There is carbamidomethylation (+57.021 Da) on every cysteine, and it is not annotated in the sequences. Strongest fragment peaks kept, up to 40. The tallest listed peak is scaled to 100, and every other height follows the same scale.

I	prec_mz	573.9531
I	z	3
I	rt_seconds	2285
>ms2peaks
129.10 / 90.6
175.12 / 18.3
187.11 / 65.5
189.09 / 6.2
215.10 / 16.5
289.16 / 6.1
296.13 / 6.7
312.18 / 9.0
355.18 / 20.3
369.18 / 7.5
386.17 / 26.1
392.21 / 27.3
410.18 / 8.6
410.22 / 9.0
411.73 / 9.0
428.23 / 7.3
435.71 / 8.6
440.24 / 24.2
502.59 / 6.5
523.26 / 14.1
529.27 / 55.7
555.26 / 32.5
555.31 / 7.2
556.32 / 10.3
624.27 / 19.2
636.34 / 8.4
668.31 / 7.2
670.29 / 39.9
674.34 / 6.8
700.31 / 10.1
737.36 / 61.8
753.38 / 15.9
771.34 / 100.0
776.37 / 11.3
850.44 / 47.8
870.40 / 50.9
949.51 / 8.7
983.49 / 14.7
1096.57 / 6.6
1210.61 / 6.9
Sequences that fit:
1) DVTGHNLLVTDDQHR (high, 99%)
Modified residues: none
Precursor error: +2.2 ppm
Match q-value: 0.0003
Observed mass: 1718.837 Da
Order not shown by the fragments: D1-V2, T3-G4
Fragment matches:
* 175.12 = y1
* 187.11 = a2
* 215.10 = b2
* 296.13 = internal-TGH
* 312.18 = y2
* 369.18 = b7(2+)
* 386.17 = y6(2+)
* 410.18 = internal-TGHN
* 435.71 = y7(2+)
* 440.24 = y3
* 502.59 = y13(3+)
* 555.26 = y4
* 624.27 = b6
* 670.29 = y5
* 674.34 = y11(2+)
* 737.36 = b7
* 753.38 = y13(2+)
* 771.34 = y6
* 850.44 = b8
* 870.40 = y7
* 949.51 = b9
* 983.49 = y8
* 1096.57 = y9
* 1210.61 = y10

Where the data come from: Protein digestion was performed with trypsin. Instrument = Q Exactive HF.